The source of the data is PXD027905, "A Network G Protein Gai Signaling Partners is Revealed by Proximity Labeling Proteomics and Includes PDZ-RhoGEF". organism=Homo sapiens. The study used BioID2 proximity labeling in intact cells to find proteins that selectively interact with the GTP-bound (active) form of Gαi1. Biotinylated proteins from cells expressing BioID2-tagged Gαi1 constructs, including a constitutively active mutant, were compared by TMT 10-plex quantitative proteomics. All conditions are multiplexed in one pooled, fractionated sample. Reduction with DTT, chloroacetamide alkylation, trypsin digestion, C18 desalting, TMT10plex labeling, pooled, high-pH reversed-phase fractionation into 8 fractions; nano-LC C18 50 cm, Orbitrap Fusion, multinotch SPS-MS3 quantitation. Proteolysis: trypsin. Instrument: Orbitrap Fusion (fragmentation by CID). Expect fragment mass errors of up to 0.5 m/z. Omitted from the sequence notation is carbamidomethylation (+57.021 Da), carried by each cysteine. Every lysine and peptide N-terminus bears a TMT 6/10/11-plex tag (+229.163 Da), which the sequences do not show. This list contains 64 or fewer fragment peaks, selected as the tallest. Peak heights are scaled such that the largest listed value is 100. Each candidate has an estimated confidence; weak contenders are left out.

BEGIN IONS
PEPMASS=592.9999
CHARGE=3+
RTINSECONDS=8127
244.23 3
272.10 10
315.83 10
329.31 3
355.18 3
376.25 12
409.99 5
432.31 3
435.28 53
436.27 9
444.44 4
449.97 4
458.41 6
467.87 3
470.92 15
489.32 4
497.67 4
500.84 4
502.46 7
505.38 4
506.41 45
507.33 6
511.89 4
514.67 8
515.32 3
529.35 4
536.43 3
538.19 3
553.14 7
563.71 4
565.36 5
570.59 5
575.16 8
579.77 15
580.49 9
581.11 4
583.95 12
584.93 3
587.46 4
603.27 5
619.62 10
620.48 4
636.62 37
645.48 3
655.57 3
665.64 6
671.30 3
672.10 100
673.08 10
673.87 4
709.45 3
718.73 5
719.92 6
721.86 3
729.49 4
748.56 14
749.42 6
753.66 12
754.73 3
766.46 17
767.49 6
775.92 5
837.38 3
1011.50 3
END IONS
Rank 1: VAESGPGLAFIAYPR
ID confidence: 99%
Chemical formula: C80[13C]4H130N19[15N]O22 | Monoisotopic mass: 1775.9773 Da | Share of listed intensity explained: 61% | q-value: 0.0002 | Measured neutral mass: 1775.978 Da | Stretches of unproven order: A2-E3, S4-L8, P14-R15
Explained peaks:
- y2, 272.10
- b1, 329.31
- y3, 435.28
- y3 isotope, 436.27
- b8(2+), 470.92
- y4 or b9(2+), 506.41
- b3, 529.35
- b10(2+), 579.77
- y5, 619.62
- y5 isotope, 620.48
- b11(2+), 636.62
- b12(2+), 672.10
- y6-H2O, 748.56
- b13(2+), 753.66
- y6, 766.46
- y6 isotope, 767.49
- y7, 837.38
- b9, 1011.50